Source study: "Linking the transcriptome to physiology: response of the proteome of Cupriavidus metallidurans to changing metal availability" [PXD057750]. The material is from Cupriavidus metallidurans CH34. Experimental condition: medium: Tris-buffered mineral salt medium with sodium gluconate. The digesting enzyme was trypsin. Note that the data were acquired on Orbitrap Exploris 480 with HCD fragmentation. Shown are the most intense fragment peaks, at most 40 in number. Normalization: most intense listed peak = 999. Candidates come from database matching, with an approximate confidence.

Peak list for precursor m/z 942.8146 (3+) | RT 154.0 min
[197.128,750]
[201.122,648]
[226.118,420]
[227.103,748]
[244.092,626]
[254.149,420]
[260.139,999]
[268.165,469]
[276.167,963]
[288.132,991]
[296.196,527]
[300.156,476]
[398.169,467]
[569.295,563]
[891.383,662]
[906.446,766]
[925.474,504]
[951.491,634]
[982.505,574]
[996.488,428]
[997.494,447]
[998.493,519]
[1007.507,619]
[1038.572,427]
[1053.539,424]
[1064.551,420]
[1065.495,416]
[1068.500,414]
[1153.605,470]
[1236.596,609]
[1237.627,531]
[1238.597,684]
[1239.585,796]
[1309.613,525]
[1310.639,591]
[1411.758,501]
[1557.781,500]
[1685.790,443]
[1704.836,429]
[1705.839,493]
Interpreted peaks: y4 (569.295); y9 (1038.572); y10 (1153.605); y13 (1557.781); y14 (1704.836); b2 (288.132); a2 (260.139); y14+i (1705.839)
Candidate peptides:
* TWIGELPEPVFFQEDGTLVVWHAR	0.90
Molecular formula: C134H192N32O36 | Theoretical neutral mass: 2825.4177 Da | Precursor mass error: +1.5 ppm | Explained intensity: 21% | Bonds covered: 6 of 23 | Residues whose order the peaks leave open: T1-W2, I3-V10, F12-E14, G16-V20, W21-R24